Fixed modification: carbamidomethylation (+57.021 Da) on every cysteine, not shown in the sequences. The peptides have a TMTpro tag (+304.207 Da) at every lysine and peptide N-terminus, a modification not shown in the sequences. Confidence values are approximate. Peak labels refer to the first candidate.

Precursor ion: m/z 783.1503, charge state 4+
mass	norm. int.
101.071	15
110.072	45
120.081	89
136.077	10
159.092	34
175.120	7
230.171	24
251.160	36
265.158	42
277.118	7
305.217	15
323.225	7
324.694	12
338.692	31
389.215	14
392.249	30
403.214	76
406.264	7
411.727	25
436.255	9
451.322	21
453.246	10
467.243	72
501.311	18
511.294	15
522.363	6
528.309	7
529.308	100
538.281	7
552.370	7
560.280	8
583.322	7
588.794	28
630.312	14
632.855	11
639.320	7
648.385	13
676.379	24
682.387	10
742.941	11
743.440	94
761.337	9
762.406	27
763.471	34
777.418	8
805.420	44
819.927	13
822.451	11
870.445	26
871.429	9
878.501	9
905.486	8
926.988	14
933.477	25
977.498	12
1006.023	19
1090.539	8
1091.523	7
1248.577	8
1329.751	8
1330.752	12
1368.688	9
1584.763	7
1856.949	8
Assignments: 451.322 is y1 +K, 552.370 is y2 +T, 763.471 is y4 +PN, 878.501 is y5 +D, 583.322 is y7++ +MR, 389.215 is y7+++, 632.855 is y8++ +V, 682.387 is y9++ +V, 762.406 is y10++ +C, 819.927 is y11++ +D, 870.445 is y12++ +T, 926.988 is y13++ +L, 1006.023 is y15++ +GT, 392.249 is b1 +S, 529.308 is b2 +H, 265.158 is b2++, 676.379 is b3 +F, 338.692 is b3++, 805.420 is b4 +E, 403.214 is b4++, 933.477 is b5 +Q, 467.243 is b5++, 560.280 is b6++ +W, 588.794 is b7++ +G, 639.320 is b8++ +T, 1090.539 is y16-NH3++, 511.294 is b2-H2O, 630.312 is b8-H2O++, 501.311 is a2, 648.385 is a3, 905.486 is a5, 277.118 is internal FE, 101.071 is imm(Q), 110.072 is imm(H), 120.081 is imm(F), 159.092 is imm(W), 305.217 is tag ion
Best hit: SHFEQWGTLTDCVVMRDPNTK
Estimated probability: 0.99
PTMs: only the fixed ones; Molecular formula: C124[13C]14H215N33[15N]4O41S2; Precursor mass error: +1.7 ppm; From protein: Heterogeneous nuclear ribonucleoprotein A1 (Hnrnpa1, P49312); Location: 32-52; Protein's organism: Mus musculus; Observed mass: 3128.572 Da; Order taken from the database: M15-R16, P18-N19

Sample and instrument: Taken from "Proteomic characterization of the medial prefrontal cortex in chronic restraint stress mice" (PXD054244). Biological source: Mus musculus. Sample conditions: material: medial prefrontal cortex. Proteins were cut into peptides with trypsin. Measured on Orbitrap Fusion Lumos.